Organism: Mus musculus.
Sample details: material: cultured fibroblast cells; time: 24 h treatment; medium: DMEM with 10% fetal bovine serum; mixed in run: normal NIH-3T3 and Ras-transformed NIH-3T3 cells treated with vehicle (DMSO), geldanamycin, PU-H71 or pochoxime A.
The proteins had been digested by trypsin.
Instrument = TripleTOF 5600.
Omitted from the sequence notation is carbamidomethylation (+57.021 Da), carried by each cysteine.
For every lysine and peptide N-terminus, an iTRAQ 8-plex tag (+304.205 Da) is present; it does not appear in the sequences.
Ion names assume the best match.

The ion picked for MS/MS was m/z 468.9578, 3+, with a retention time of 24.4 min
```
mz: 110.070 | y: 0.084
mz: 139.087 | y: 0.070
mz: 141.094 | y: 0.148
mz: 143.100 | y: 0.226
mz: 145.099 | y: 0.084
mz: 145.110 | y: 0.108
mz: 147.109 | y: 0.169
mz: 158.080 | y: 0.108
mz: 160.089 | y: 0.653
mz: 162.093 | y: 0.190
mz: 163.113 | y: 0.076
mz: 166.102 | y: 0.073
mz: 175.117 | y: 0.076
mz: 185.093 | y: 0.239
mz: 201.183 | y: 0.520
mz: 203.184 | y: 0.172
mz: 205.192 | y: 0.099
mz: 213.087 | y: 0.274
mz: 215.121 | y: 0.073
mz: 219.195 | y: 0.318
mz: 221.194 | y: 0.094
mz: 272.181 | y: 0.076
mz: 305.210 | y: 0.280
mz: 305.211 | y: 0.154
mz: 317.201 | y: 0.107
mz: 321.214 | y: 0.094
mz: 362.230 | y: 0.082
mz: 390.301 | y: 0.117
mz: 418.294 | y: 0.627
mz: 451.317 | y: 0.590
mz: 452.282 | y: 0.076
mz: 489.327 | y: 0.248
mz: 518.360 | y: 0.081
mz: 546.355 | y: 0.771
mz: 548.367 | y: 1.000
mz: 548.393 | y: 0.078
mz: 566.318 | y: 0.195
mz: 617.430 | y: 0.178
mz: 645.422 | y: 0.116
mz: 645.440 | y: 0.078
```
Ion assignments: 451.317 y1, 548.367 y2, 418.294 b1, 489.327 b2, 546.355 b3, 645.422 b4, 390.301 a1, 518.360 a3, 617.430 a4, 185.093 int. PD-CO, 213.087 int. PD, 305.211 whole tag
Sequence: LAGVPDPK
Confidence: near certain
Precursor mass error: -5.8 ppm
Backbone bonds with an ion: 6 of 7
Protein match: Glycerol-3-phosphate phosphatase (Pgp, Q8CHP8)
Position in protein: 113-120
Taxon: Mus musculus
Residues whose order the peaks leave open: P5-D6